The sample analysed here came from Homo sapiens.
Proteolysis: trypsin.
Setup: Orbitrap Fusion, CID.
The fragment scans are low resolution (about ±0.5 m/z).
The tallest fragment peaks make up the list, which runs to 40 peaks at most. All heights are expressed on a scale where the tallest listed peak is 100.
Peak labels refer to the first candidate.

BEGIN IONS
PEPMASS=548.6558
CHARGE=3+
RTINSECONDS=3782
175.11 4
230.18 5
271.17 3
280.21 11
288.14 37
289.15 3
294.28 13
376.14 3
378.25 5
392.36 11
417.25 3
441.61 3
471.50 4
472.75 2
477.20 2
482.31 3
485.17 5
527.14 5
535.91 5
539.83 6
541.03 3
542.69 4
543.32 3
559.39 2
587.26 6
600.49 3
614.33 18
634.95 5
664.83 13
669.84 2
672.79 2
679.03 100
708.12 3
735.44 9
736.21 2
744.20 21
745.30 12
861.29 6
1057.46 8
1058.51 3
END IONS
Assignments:
175.11	y1 +R
288.14	y2 +L
417.25	y3 +E
861.29	y6 +WEE
1057.46	y8 +PV
587.26	b1 +(tmt)-K(tmt)
294.28	b1++
392.36	b3++ +PV
485.17	b4++ +W
614.33	b6++ +EE
679.03	b7++ +E
735.44	b8++ +L
271.17	y2-NH3
669.84	b7-H2O++
559.39	a1
1058.51	y8 isotope
Best hit: (tmt)-K(tmt)PVWEEELR - firm
Modified residues: a TMT 6/10/11-plex tag on the N-terminus and a TMT 6/10/11-plex tag on K1
Elemental formula: C70[13C]8H124N16[15N]2O20
Theoretical neutral mass: 1642.9448 Da
Precursor mass error: +0.4 ppm
Intensity explained: 64%
Backbone bonds with an ion: 6 of 8
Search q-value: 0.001
Protein: Junctional cadherin 5-associated protein (JCAD, Q9P266)